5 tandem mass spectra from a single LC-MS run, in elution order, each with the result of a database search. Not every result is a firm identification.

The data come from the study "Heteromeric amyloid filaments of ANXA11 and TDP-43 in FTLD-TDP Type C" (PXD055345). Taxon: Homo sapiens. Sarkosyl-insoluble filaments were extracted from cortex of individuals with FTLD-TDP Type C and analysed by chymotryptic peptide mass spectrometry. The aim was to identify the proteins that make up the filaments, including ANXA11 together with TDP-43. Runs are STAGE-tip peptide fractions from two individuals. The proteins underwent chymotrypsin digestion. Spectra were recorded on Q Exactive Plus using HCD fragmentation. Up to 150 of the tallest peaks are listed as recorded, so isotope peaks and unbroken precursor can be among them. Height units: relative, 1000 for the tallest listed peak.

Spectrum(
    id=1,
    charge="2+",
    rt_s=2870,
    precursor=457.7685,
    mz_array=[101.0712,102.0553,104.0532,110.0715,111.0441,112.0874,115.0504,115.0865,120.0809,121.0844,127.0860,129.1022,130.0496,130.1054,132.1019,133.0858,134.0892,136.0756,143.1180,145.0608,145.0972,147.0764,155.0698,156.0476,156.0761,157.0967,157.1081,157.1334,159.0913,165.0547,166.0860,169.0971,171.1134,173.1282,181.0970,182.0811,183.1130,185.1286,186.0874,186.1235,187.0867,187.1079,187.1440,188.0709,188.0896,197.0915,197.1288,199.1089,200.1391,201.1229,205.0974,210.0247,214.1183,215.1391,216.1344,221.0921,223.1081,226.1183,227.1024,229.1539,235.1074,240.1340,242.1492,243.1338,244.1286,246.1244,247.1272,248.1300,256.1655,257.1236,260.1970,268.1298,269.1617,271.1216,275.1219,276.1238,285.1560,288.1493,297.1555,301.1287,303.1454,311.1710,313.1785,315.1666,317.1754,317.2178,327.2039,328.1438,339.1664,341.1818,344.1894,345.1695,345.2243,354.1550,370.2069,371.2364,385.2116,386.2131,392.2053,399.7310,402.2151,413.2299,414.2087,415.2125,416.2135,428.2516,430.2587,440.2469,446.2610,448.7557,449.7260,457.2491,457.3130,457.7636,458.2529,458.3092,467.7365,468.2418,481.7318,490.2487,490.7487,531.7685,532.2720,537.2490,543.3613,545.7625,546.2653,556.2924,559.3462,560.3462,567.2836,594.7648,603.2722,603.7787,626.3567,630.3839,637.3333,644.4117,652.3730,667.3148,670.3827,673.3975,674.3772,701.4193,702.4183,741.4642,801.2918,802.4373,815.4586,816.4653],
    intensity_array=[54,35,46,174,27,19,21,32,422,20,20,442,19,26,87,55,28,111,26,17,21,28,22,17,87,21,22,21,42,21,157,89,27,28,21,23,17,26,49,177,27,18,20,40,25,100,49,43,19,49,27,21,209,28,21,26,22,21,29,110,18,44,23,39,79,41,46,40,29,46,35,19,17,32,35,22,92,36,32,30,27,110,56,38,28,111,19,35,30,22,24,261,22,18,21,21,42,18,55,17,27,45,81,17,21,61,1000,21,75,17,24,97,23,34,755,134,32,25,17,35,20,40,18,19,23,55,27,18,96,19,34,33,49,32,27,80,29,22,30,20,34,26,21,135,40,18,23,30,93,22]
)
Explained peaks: b2 at 214.1183, a2 at 186.1235, y7 at 701.4193, y3 at 317.2178, b2-NH3 at 197.0915, y5 at 559.3462, y8 at 815.4586, b3 at 285.1560, y1 at 132.1019, y6 at 630.3839, y4 at 446.2610, y4-H2O at 428.2516, internal NAA at 257.1236, y7 M+1 at 702.4183, internal EGK at 315.1666, y2 at 260.1970, imm E at 102.0553, internal EGK-H2O at 297.1555, b4-NH3 at 339.1664, internal AAL at 256.1655, b7-H2O at 637.3333, y8 M+1 at 816.4653, internal NAAL at 370.2069, y5 M+1 at 560.3462, b3-NH3 at 268.1298
Top candidate: VNAALEGKL [99%]
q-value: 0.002; Protein: von Willebrand factor A domain-containing protein 8 (VWA8, A3KMH1); Location: 502-510; Species: Homo sapiens

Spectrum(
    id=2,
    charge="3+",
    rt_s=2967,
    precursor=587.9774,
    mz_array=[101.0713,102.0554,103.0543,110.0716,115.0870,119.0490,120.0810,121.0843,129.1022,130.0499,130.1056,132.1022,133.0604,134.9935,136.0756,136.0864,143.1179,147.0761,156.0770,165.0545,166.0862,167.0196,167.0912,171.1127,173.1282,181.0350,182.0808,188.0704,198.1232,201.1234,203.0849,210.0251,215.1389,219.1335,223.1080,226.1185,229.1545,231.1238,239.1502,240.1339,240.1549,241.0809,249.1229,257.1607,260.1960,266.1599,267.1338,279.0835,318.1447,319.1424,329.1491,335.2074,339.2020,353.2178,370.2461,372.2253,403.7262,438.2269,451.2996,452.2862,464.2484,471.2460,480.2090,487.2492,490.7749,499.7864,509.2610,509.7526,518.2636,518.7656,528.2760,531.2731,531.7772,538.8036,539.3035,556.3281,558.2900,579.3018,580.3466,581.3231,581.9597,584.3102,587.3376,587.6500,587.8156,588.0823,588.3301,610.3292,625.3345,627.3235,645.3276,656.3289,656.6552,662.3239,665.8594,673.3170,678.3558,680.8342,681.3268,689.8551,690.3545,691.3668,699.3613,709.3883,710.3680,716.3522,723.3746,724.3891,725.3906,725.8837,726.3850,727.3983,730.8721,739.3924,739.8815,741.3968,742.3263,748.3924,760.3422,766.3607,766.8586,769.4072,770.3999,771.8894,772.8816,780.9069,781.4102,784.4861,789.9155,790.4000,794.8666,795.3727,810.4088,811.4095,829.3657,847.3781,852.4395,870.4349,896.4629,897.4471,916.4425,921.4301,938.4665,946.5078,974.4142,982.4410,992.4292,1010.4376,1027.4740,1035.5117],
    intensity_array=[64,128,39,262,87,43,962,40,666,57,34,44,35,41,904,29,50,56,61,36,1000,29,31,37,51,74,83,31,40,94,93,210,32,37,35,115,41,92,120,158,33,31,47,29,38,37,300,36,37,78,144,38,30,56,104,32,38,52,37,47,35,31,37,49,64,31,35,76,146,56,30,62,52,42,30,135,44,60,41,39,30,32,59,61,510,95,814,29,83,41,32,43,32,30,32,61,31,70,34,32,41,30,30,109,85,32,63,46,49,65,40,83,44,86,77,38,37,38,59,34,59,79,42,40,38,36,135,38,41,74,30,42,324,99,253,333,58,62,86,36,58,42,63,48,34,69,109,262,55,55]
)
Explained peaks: y1 at 166.0862, b2-H2O²⁺ at 120.0810, y7 at 810.4088, y2 at 267.1338, b2-NH3 at 240.1339, y9²⁺ at 518.2636, imm E at 102.0554, b2-H2O at 239.1502, b6-H2O at 709.3883, b3 at 370.2461, y7 M+1 at 811.4095, b13-H2O²⁺ at 739.3924, b6-NH3 at 710.3680, b6 at 727.3983, b13-NH3²⁺ at 739.8815, y9-NH3²⁺ at 509.7526, b14-NH3²⁺ at 790.4000, a1 at 101.0713, y6 at 723.3746, y8 at 938.4665, y9²⁺ M+1 at 518.7656, b3-NH3 at 353.2178, y9 at 1035.5117, b4-NH3 at 452.2862, y2-H2O at 249.1229, b14-H2O²⁺ at 789.9155, b12-NH3²⁺ at 690.3545, b5-H2O at 580.3466, b5-NH3 at 581.3231, b13²⁺ at 748.3924, b7-H2O²⁺ at 403.7262, b4-H2O at 451.2996, y9-H2O²⁺ at 509.2610, b2-H2O M+1 at 240.1549, b12-H2O²⁺ at 689.8551, y1 M+1 at 167.0912, internal IVEE at 471.2460, b2 at 257.1607
Top candidate: QKIVEEPQSNRSVTF [98%]
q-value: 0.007; Protein: Serine/threonine-protein kinase OSR1 (OXSR1, O95747); Location: 487-501; Species: Homo sapiens

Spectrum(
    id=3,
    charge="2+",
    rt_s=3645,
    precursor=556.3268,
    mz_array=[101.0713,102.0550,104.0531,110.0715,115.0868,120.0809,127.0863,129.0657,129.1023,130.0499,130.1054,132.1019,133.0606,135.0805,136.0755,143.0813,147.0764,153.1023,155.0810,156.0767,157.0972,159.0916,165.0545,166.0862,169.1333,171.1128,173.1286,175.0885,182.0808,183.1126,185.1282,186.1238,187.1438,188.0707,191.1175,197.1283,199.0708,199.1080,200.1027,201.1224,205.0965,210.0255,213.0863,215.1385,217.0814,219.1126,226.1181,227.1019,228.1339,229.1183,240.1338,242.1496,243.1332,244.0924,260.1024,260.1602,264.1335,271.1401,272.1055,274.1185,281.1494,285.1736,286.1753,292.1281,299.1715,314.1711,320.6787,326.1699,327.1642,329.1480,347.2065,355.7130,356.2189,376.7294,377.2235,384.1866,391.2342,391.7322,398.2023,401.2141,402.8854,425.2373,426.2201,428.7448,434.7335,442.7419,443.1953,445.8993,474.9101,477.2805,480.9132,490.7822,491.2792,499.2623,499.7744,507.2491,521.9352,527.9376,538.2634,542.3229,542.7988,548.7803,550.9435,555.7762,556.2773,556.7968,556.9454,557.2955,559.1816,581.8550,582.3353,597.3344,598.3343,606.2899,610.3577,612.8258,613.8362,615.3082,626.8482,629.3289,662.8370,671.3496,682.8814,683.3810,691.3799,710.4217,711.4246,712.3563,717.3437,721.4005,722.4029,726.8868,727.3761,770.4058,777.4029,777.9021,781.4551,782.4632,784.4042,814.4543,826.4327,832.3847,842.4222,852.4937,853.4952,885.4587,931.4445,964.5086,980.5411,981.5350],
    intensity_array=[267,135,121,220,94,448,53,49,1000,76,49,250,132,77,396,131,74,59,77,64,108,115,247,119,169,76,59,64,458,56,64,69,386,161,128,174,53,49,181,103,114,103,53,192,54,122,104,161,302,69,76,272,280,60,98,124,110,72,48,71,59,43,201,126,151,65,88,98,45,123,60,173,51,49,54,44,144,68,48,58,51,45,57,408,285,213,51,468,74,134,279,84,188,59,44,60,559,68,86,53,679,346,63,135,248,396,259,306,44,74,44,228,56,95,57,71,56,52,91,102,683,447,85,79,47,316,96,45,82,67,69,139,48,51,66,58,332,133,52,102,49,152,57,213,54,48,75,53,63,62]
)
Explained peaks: b8 at 781.4551, b7 at 710.4217, y2-NH3 at 243.1332, y2-H2O at 242.1496, imm Q at 101.0713, y1 at 132.1019, b6 at 597.3344, b9 at 852.4937, b7²⁺ at 355.7130, b6²⁺ at 299.1715, b8²⁺ at 391.2342, b8 M+1 at 782.4632, y2 at 260.1602, b7 M+1 at 711.4246, b10²⁺ at 490.7822, b8²⁺ M+1 at 391.7322, y3-NH3 at 314.1711, b4 at 401.2141, b6 M+1 at 598.3343, b2-NH3 at 183.1126, b9 M+1 at 853.4952, b4-NH3 at 384.1866
Top candidate: KASNPVIAAQL [90%]
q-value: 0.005; Protein: Band 4.1-like protein 4B (EPB41L4B, Q9H329); Location: 426-436; Species: Homo sapiens

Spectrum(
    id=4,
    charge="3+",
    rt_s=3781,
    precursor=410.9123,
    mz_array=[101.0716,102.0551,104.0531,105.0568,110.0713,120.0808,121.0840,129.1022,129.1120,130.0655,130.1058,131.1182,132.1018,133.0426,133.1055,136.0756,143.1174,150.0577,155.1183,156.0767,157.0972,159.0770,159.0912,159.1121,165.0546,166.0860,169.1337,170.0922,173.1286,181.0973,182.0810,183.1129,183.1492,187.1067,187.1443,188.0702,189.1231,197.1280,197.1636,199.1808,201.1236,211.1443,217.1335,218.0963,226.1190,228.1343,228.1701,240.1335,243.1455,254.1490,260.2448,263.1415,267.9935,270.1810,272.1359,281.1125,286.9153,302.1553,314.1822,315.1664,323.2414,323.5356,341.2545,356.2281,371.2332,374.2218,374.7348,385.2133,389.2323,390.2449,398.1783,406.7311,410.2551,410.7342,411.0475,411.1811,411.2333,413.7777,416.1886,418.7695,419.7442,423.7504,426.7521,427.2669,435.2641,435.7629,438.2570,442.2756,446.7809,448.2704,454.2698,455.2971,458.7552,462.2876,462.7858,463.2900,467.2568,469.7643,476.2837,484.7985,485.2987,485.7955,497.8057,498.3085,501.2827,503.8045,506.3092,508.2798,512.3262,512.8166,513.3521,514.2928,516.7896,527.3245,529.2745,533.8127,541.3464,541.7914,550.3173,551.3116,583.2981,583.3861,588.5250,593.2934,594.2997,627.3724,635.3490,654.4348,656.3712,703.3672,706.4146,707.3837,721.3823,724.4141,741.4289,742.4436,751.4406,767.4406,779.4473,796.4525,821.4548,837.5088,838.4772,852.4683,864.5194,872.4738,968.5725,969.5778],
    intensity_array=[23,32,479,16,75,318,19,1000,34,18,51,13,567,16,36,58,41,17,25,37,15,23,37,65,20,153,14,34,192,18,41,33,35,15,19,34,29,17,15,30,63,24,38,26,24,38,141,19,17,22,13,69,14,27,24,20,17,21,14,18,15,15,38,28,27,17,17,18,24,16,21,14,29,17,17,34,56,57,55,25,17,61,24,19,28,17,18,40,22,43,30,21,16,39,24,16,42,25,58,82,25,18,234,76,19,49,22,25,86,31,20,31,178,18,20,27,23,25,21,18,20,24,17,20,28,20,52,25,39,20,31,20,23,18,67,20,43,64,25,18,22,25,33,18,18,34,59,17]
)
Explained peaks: y1 at 132.1018, imm M at 104.0531, b2 at 228.1701, b9²⁺ at 484.7985, y2 at 263.1415, b9-NH3²⁺ at 476.2837, b3 at 341.2545, y1 M+1 at 133.1055, y8-H2O at 872.4738, internal KLN at 356.2281, b7²⁺ at 371.2332, b6 at 654.4348, b8-H2O²⁺ at 418.7695, b9²⁺ M+1 at 485.2987, b8-NH3 at 837.5088, b5 at 583.3861, b2-NH3 at 211.1443, b4 at 455.2971, b10²⁺ at 550.3173, internal LNKA at 427.2669, b9²⁺ M+2 at 485.7955, internal SIN at 315.1664, imm M M+1 at 105.0568, b3-H2O at 323.2414, internal NKA at 314.1822
Top candidate: VKLNKASINML [98%]
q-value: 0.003; Protein: Large ribosomal subunit protein uL30 (RPL7, P18124); Location: 123-133; Species: Homo sapiens

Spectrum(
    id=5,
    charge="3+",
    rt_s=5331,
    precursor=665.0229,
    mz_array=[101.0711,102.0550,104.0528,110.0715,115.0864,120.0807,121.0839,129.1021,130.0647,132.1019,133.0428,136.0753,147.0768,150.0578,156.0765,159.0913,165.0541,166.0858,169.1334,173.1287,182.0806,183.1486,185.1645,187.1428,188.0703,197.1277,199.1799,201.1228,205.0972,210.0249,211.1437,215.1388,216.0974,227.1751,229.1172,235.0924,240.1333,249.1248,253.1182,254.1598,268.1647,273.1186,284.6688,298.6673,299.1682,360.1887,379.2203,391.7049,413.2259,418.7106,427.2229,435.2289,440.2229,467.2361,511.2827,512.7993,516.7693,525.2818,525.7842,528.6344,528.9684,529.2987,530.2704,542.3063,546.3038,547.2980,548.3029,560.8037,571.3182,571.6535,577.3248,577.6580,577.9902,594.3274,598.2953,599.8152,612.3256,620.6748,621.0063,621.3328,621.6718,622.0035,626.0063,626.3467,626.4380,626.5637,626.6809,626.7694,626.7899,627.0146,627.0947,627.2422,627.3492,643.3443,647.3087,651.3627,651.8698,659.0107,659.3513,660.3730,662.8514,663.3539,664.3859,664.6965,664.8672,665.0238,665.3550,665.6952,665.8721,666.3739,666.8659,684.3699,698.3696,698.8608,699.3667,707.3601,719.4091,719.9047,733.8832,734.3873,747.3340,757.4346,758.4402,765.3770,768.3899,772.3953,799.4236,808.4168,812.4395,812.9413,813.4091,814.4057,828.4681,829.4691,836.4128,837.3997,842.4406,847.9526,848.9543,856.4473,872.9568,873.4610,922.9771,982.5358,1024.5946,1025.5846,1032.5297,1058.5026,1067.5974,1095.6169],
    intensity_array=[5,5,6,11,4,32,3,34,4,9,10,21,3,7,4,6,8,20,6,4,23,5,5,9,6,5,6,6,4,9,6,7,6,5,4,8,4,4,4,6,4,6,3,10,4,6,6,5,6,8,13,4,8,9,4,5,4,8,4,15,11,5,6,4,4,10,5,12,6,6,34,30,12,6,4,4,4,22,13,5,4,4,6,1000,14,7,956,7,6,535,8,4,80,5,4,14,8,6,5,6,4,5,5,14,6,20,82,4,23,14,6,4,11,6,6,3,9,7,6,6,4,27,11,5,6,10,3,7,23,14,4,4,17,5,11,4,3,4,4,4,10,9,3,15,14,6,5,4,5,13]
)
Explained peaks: -
Top candidate: unknown